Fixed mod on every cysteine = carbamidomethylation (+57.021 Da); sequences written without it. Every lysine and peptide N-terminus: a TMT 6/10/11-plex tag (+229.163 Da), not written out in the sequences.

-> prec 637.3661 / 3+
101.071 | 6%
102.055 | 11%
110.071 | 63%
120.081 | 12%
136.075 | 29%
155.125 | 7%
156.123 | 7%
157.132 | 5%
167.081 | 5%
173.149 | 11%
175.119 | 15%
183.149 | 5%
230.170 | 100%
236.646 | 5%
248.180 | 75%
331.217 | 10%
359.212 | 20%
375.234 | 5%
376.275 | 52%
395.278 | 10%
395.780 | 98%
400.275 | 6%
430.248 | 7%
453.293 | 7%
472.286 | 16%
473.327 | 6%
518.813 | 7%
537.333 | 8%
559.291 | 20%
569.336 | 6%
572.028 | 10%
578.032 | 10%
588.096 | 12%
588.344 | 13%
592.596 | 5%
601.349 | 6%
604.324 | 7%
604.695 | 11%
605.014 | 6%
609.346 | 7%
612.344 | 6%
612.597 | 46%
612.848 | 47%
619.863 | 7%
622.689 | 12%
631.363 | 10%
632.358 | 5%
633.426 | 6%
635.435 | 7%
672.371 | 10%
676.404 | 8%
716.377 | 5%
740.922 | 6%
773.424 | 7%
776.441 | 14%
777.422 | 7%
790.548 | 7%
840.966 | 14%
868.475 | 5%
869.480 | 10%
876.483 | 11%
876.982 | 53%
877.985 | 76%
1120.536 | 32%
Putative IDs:
1. EAEITTMDGKK (0.99)
Precursor error: -1.8 ppm | Explained intensity: 39% | From protein: Fatty acid-binding protein 10-A, liver basic (fabp10a, Q9I8L5) | Taxon: Danio rerio | Neutral mass: 1909.076 Da | Residues whose order the peaks leave open: G9-K10
Labelled peaks: 376.275 is y1; 790.548 is y3; 395.780 is y3²⁺; 453.293 is y4²⁺; 518.813 is y5²⁺; 569.336 is y6²⁺; 619.863 is y7²⁺; 676.404 is y8²⁺; 740.922 is y9²⁺; 776.441 is y10²⁺; 359.212 is b1; 430.248 is b2; 559.291 is b3; 672.371 is b4; 773.424 is b5; 1120.536 is b8; 331.217 is a1; 631.363 is p-H2O³⁺; 102.055 is immonium E; 230.170 is intact tag

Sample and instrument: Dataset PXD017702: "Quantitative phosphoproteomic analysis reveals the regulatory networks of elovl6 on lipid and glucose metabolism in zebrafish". The origin of the sample is Danio rerio. Conditions of this sample: material: liver; extract: IMAC phosphopeptide enrichment; tmt mix: wild type and elovl6 knockout livers. The proteins had been digested by trypsin. Instrument: Q Exactive Plus; fragmentation: HCD.